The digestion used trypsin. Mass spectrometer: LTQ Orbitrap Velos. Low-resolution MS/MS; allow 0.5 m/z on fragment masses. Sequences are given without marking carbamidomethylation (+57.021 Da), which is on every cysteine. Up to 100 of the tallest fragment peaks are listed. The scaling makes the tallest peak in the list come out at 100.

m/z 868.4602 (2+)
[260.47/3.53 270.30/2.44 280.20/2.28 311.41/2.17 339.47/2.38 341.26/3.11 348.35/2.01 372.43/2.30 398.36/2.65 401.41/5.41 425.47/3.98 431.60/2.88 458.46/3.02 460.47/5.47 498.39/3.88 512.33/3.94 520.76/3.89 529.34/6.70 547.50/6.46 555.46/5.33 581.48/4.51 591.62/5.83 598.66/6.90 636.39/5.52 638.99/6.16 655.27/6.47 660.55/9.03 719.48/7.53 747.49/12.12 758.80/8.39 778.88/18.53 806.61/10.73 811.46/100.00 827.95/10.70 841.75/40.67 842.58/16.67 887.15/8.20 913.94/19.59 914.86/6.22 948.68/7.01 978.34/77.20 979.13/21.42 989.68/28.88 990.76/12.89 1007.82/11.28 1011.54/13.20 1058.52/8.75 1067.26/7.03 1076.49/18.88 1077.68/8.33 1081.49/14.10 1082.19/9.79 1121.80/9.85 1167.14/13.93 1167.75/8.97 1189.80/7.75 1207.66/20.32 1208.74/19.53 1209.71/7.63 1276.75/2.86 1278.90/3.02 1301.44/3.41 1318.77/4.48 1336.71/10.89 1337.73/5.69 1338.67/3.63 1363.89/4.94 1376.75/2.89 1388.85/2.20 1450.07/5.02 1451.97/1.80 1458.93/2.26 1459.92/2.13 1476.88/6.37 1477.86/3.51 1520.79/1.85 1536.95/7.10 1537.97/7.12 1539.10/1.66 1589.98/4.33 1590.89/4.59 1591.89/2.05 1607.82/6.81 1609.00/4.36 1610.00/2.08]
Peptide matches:
1. KASLESMEAEISSLLK 0.99
PTMs: none | Formula: C74H130N18O27S | Calculated mass: 1734.9074 Da | Mass error: -0.9 ppm | Intensity explained: 30% | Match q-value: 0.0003 | Observed mass: 1734.906 Da | Order not fixed by the main ion series: S3-L4, S6-M7, E8-E10, L15-K16
Fragment matches:
y9 989.68
y11 1207.66
y11 M+1 1208.74
b10 1076.49
y9 M+1 990.76
b7 747.49
y12 1336.71
y6 660.55
b10-H2O 1058.52
b10 M+1 1077.68
a7 719.48
y14 M+1 1537.97
y14 1536.95
y15 1607.82
y5 547.50
b14 1476.88
y12 M+1 1337.73
y4 460.47
b13 1363.89
y15-NH3 1590.89
y12-H2O 1318.77
y15 M+1 1609.00
b5-NH3 512.33
y2 260.47
b14 M+1 1477.86
b12 1276.75
b3-NH3 270.30
a4 372.43
b14-H2O 1458.93
b14-H2O M+1 1459.92
y15-NH3 M+1 1591.89